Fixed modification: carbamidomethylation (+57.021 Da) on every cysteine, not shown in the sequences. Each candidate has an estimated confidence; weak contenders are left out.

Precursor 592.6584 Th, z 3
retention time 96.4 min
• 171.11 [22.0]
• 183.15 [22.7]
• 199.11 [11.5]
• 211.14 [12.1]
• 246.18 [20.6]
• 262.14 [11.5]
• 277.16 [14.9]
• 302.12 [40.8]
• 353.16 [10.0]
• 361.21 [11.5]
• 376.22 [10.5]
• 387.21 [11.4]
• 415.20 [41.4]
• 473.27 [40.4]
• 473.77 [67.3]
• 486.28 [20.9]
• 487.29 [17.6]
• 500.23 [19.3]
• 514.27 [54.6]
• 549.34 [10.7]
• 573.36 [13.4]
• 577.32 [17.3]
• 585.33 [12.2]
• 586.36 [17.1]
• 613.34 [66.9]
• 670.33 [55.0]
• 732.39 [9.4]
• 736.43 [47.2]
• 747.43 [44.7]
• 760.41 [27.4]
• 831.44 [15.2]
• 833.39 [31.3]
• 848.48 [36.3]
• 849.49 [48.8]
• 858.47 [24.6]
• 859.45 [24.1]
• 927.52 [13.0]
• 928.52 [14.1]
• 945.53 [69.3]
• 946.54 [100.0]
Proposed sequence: PGM[Oxidation]LVVFAPTGLTTEVK - uncertain, 50%; P[Oxidation]GMLVVFAPTGLTTEVK - uncertain, 45%
Protein's organism: Ramazzottius varieornatus
Neutral mass: 1774.953 Da
Peak identities (first sequence):
• 171.11 [22.0] [int GL]
• 183.15 [22.7] [unknown]
• 199.11 [11.5] [int PT]
• 211.14 [12.1] [unknown]
• 246.18 [20.6] [y_2]
• 262.14 [11.5] [unknown]
• 277.16 [14.9] [unknown]
• 302.12 [40.8] [b_3]
• 353.16 [10.0] [unknown]
• 361.21 [11.5] [unknown]
• 376.22 [10.5] [unknown]
• 387.21 [11.4] [a_4]
• 415.20 [41.4] [b_4]
• 473.27 [40.4] [y_9++]
• 473.77 [67.3] [unknown]
• 486.28 [20.9] [a_5]
• 487.29 [17.6] [unknown]
• 500.23 [19.3] [unknown]
• 514.27 [54.6] [b_5]
• 549.34 [10.7] [b_6-CH4SO]
• 573.36 [13.4] [unknown]
• 577.32 [17.3] [y_5]
• 585.33 [12.2] [unknown]
• 586.36 [17.1] [unknown]
• 613.34 [66.9] [b_6]
• 670.33 [55.0] [unknown]
• 732.39 [9.4] [unknown]
• 736.43 [47.2] [unknown]
• 747.43 [44.7] [y_7]
• 760.41 [27.4] [b_7]
• 831.44 [15.2] [b_8]
• 833.39 [31.3] [unknown]
• 848.48 [36.3] [y_8]
• 849.49 [48.8] [unknown]
• 858.47 [24.6] [unknown]
• 859.45 [24.1] [unknown]
• 927.52 [13.0] [y_9-H2O]
• 928.52 [14.1] [y_9-H2O M+1]
• 945.53 [69.3] [y_9]
• 946.54 [100.0] [unknown]

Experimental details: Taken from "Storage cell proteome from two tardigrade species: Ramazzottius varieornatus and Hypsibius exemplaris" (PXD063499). The study covers Ramazzottius varieornatus and Hypsibius exemplaris. Two tardigrade species with different desiccation tolerance were compared by proteomics of their isolated storage cells, aiming to identify protein differences that could explain the tolerance disparity. Storage cells were isolated from starved adult animals of each species. Conditions of this sample: material: storage cells; treatment: starved 48 h. Cleavage enzyme: trypsin. How were the spectra acquired? On Orbitrap Exploris 480, using HCD.